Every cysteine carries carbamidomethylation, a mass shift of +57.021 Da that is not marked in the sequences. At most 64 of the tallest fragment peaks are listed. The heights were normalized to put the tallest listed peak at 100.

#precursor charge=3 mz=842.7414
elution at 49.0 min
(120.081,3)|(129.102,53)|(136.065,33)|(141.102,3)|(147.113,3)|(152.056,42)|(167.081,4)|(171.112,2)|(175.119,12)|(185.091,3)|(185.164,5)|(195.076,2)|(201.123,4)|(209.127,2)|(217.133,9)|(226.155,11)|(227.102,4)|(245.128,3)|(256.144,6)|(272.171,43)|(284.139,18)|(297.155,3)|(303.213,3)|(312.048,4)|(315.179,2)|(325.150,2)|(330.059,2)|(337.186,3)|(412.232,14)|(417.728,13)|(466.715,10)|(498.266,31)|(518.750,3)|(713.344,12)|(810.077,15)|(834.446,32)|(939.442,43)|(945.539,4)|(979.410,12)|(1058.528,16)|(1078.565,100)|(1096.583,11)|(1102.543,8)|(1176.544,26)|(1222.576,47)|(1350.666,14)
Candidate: KPSPSESPEPWKPFPAVS[+79.9663]PEPR, 99%
Modifications: phosphorylation on S18 | Calculated monoisotopic mass: 2525.1992 Da | Precursor mass error: +1.3 ppm | Explained intensity: 72% | Source protein: Chromosome alignment-maintaining phosphoprotein 1 (CHAMP1, Q96JM3) | Measured neutral mass: 2525.202 Da | Residues the ladder does not order: K1-P2, S3-S7, P8-E9, P13-F14, P15-S18, P19-E20
Peaks accounted for: {"175.119": "y1", "272.171": "y2", "498.266": "y4", "466.715": "y8(2+)", "1176.544": "y10", "226.155": "b2", "713.344": "b7", "939.442": "b9", "518.750": "b10(2+)", "1222.576": "b11", "1350.666": "b12", "834.446": "y8-H3PO4", "417.728": "y8-H3PO4(2+)", "1078.565": "y10-H3PO4", "1058.528": "y19-H3PO4(2+)", "209.127": "b2-NH3", "810.077": "precursor-H3PO4(3+)", "167.081": "PS-H2O internal", "171.112": "AV internal", "185.091": "PS internal", "217.133": "PF-CO internal", "227.102": "PE internal", "245.128": "PF internal", "256.144": "PW-CO internal", "284.139": "PW internal", "315.179": "WK internal", "412.232": "PWK internal", "120.081": "Imm-F"}

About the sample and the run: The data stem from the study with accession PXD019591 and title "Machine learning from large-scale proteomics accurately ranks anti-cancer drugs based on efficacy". This one is from Homo sapiens. Conditions of this sample: material: cancer cell line. Digest: trypsin. Note that the instrument was Q Exactive Plus.